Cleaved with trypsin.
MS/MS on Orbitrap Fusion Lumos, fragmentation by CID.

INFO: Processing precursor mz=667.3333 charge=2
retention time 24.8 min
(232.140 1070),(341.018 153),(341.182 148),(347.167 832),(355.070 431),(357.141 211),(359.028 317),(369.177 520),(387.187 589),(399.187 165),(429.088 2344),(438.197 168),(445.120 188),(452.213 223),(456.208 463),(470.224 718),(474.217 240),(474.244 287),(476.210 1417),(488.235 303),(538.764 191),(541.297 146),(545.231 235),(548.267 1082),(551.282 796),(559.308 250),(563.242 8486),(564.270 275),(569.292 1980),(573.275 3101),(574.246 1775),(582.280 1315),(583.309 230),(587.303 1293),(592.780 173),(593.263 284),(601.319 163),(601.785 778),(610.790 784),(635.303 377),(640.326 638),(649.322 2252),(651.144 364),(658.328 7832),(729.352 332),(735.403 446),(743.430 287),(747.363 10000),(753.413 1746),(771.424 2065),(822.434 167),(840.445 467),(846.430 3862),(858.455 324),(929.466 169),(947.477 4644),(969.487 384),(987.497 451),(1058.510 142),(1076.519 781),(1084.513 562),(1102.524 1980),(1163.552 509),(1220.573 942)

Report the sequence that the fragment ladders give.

With a charge of 2+, the precursor at m/z 667.3333 amounts to 1332.652 Da as a neutral molecule.

y ions: C-terminus first, starting mass water plus a proton (19.018):
y2 232.140: +213.122 = perhaps G + R, or N + V (order unknown)
y3 347.167: +115.027 = D
y4 476.210: +129.043 = E
y5 563.242: +87.032 = S
y? 747.363: +184.121 = perhaps A + L/I (order unknown)
y? 846.430: +99.067 = V
y? 947.477: +101.047 = T
y? 1076.519: +129.042 = E
y? 1163.552: +87.033 = S
y? 1220.573: +57.021 = G
MH+ exceeds the last y ion by 113.09, corresponding to L/I

b ions in order from the N-terminus, measured from a proton (1.007):
b? 387.187: +386.180 = a gap, left open
b? 488.235: +101.048 = T
b? 587.303: +99.068 = V
b? 771.424: +184.121 = perhaps A + L/I (order unknown)
b? 858.455: +87.031 = S
b? 987.497: +129.042 = E
b? 1102.524: +115.027 = D
From the last b ion up to MH+ less water: 213.12 = perhaps G + R, or N + V (order unknown)

These singly charged ions give only part of the sequence: LGSETV[184.121]SED[213.122]. L stands for leucine or isoleucine, which have the same mass.

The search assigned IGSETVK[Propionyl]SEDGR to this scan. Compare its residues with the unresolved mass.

Gap 184.121 -> K[Propionyl] (184.121)
Gap 213.122 -> GR (213.123)
Whole peptide: calculated 1332.652 Da, measured 1332.652.

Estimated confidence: fairly confident, 90%
Explained peaks:
| m/z | ion |
|---|---|
| 232.140 | y2 |
| 347.167 | y3 |
| 476.210 | y4 |
| 563.242 | y5 |
| 747.363 | y6 |
| 846.430 | y7 |
| 947.477 | y8 |
| 474.244 | y8++ |
| 1076.519 | y9 |
| 538.764 | y9++ |
| 1163.552 | y10 |
| 582.280 | y10++ |
| 1220.573 | y11 |
| 610.790 | y11++ |
| 387.187 | b4 |
| 488.235 | b5 |
| 587.303 | b6 |
| 771.424 | b7 |
| 858.455 | b8 |
| 987.497 | b9 |
| 1102.524 | b10 |
| 545.231 | y5-H2O |
| 729.352 | y6-H2O |
| 929.466 | y8-H2O |
| 1058.510 | y9-H2O |
| 573.275 | y10-H2O++ |
| 601.785 | y11-H2O++ |
| 369.177 | b4-H2O |
| 470.224 | b5-H2O |
| 569.292 | b6-H2O |
| 753.413 | b7-H2O |
| 840.445 | b8-H2O |
| 969.487 | b9-H2O |
| 1084.513 | b10-H2O |
| 559.308 | a6 |
| 743.430 | a7 |
| 658.328 | parent-H2O++ |